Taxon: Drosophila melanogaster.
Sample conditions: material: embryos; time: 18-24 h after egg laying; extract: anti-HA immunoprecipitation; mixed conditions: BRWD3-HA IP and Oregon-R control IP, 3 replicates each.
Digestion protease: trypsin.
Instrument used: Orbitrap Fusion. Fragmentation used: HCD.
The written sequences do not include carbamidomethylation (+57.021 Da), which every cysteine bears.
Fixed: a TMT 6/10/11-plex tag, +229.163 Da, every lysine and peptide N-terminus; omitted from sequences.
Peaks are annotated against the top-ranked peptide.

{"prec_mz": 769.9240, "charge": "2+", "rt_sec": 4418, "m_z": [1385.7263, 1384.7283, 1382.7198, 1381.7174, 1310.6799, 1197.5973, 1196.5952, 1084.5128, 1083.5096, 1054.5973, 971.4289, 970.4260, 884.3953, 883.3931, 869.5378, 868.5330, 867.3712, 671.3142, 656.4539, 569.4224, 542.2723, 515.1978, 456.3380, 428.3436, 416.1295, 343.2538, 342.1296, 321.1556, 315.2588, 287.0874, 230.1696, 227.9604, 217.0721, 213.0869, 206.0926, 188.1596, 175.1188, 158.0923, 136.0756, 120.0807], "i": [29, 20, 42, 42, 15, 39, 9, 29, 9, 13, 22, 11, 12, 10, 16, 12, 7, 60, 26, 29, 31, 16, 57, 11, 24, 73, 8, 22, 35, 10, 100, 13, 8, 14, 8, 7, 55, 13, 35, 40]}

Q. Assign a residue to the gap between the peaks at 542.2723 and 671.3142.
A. The gap comes to 129.0419. The residue that fits is glutamate (E), residue mass 129.0426.

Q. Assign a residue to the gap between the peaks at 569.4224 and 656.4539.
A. The gap amounts to 87.0315; the matching residue is serine (S) at residue mass 87.0320.

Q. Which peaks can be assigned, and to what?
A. 175.1188: y1 +R | 542.2723: y4 +GFY | 671.3142: y5 +E | 883.3931: y7 +PD | 970.4260: y8 +S | 1083.5096: y9 +I | 1196.5952: y10 +I | 343.2538: b1 +L | 456.3380: b2 +I | 569.4224: b3 +I | 656.4539: b4 +S | 868.5330: b6 +PD | 1054.5973: b8 +EG | 158.0923: y1-NH3 | 321.1556: y2-NH3 | 315.2588: a1 | 428.3436: a2 | 213.0869: PD internal | 342.1296: PDE internal | 120.0807: immonium F | 136.0756: immonium Y | 230.1696: whole tag

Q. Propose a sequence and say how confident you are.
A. LIISPDEGFYR
Assignment confidence: very strong, 99%

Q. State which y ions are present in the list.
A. y1, y4, y5, y7, y8, y9 and y10.

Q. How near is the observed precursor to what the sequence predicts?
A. Calculated m/z: 769.9244; error: -0.6 ppm.

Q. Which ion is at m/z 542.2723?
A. The peak at m/z 542.2723 is the ion y4, which here means the last 4 residues (GFYR), charge 1+.